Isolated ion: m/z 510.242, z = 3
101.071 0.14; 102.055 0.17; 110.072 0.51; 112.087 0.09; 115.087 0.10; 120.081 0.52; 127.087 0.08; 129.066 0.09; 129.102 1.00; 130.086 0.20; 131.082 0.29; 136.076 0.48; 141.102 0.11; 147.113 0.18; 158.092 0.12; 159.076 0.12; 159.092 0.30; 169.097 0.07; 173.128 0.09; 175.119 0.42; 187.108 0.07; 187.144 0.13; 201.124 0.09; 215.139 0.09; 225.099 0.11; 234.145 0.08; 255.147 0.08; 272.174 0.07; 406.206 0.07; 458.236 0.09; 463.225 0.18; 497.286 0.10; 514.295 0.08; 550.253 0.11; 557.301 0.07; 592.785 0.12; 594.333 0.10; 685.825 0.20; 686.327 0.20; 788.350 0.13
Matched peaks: 136.08 immonium Y; 175.12 y1; 159.09 immonium W; 131.08 a2; 686.33 y12^2 isotope; 685.83 y12^2; 463.23 y5; 158.09 y1-NH3; 592.79 y11^2; 159.08 b2; 550.25 y6; 458.24 b4; 112.09 immonium R-NH3; 406.21 y4
Match: SAWIRDYSSGGSSR
Match probability: 99%
Alternative assignments: none found
Modified residues: none
Chemical formula: C64H97N21O23
Matched intensity: 38%
Protein: 182 kDa tankyrase-1-binding protein (TNKS1BP1, Q9C0C2)
Location: 955-968
Protein's organism: Homo sapiens
Precursor neutral mass: 1527.704 Da

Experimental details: Taxonomy: Homo sapiens. Recorded for this sample: material: primary fibroblasts; treatment: untreated control; extract: cytoplasmic fraction; method: LC-MS/MS data-dependent, Q Exactive, label-free. enzyme=trypsin. Fragmentation method: HCD.